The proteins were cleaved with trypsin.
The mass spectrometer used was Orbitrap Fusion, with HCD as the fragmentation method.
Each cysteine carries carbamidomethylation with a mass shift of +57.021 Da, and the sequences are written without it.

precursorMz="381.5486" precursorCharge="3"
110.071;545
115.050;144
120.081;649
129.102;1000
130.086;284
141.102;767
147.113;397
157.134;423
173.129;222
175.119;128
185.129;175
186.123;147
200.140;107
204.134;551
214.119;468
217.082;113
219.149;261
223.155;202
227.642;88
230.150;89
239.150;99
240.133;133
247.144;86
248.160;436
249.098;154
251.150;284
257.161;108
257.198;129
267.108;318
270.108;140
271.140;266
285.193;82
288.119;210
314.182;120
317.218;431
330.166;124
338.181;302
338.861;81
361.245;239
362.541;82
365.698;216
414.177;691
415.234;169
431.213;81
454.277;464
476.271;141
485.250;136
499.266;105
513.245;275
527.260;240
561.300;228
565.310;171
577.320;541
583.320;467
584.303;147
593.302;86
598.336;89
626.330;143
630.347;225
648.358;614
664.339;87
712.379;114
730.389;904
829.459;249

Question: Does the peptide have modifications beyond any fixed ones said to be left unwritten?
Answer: Yes. Present: a diglycine remnant of ubiquitin on K2.

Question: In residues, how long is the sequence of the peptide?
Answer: A total of 9 residues.

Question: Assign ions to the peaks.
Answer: y1 +K = 147.113, y2 +G = 204.134, y3 +I = 317.218, y4 +H = 454.277, y4^2+ = 227.642, y5 +E = 583.320, y6 +F = 730.389, y6^2+ = 365.698, y7 +V = 829.459, y7^2+ = 415.234, b2 +AK(+114.04) = 314.182, y1-H2O = 129.102, y1-NH3 = 130.086, y2-H2O = 186.123, y5-H2O = 565.310, y6-H2O = 712.379, internal FEH = 414.177, internal VFEH = 513.245, internal FEHI = 527.260, immonium H = 110.071, immonium F = 120.081

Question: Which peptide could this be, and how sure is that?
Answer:
1. AK(+114.04)VFEHIGK [0.99]

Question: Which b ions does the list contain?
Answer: b2.

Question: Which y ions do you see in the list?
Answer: y1, y2, y3, y4, y5, y6 and y7.

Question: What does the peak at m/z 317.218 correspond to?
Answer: The peak at m/z 317.218 is assigned to y3, which represents the last 3 residues (IGK), charge 1+.